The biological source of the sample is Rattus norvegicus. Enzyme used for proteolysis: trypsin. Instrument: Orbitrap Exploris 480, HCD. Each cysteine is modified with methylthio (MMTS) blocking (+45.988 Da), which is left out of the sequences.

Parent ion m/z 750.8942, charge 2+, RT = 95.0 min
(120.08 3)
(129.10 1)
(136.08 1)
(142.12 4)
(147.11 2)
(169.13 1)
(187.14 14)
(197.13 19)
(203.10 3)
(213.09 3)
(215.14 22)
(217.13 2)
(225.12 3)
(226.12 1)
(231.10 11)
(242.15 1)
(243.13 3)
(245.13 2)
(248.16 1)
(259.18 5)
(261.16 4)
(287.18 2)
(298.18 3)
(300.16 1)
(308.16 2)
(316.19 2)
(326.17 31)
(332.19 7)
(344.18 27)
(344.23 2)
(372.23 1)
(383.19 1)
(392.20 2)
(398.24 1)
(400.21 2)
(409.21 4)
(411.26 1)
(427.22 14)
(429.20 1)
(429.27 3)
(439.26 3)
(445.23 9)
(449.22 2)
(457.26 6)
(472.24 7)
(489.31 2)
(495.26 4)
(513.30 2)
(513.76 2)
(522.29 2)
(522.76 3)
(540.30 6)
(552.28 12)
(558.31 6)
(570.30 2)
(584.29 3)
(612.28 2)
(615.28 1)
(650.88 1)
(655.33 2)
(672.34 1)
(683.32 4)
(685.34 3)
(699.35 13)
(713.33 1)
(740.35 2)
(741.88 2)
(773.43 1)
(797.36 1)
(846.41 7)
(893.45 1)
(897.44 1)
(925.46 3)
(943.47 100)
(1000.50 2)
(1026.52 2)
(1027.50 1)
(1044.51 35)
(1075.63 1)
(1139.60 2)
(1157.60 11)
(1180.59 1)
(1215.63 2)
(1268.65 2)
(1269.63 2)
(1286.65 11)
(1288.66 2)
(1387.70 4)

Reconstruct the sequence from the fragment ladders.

For the precursor at m/z 750.8942 in charge state 2+, the neutral mass is 1499.774 Da.

For the y series, read from the C-terminus and start from water plus a proton (19.018):
y1 147.11: +128.09 = K
y? 261.16: +114.05 = maybe N, or G + G
y? 332.19: +71.03 = A
y? 495.26: +163.07 = Y
y? 552.28: +57.02 = G
y? 699.35: +147.07 = F
y? 846.41: +147.06 = F
y? 943.47: +97.06 = P
y? 1044.51: +101.04 = T
y? 1157.60: +113.09 = L/I
y? 1286.65: +129.05 = E
y? 1387.70: +101.05 = T
Remainder from the last y ion to MH+: 113.08 = L/I

b series, read from the N-terminus, beginning at a proton (1.007):
b2 215.14: +214.13 = a gap (could be L/I + T, in either order)
b3 344.18: +129.04 = E
b4 457.26: +113.08 = L/I
b5 558.31: +101.05 = T

Result: LTELTPFFGYA(114.05 Da)K, incomplete where a mass is shown. Mass does not tell L from I, so L stands for either.

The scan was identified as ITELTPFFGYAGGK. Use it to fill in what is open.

GG weighs 114.043, for the gap of 114.05.
Its calculated mass is 1499.766 Da, and the precursor gives 1499.774.

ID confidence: 0.99
Explained peaks:
immonium F 120.08
y1-H2O 129.10
immonium Y 136.08
y1 147.11
a2 187.14
b2-H2O 197.13
TE-CO internal 203.10
TE-H2O internal 213.09
b2 215.14
PF-CO internal 217.13
EL-H2O internal 225.12
TE internal 231.10
EL internal 243.13
PF internal 245.13
y3 261.16
a3 316.19
b3-H2O 326.17
y4 332.19
b3 344.18
PFF internal 392.20
a4 429.27
b4-H2O 439.26
TELT internal 445.23
PFFG internal 449.22
b4 457.26
y9^2 472.24
y5 495.26
y10-H2O^2 513.76
y10^2 522.76
b5-H2O 540.30
y6 552.28
b5 558.31
y11-H2O^2 570.30
PFFGY internal 612.28
PFFGYA internal 683.32
y13-H2O^2 685.34
y7 699.35
precursor-H2O^2 741.88
y8 846.41
y9 943.47
y10-H2O 1026.52
y10 1044.51
y11-H2O 1139.60
y11 1157.60
y12 1286.65
y13 1387.70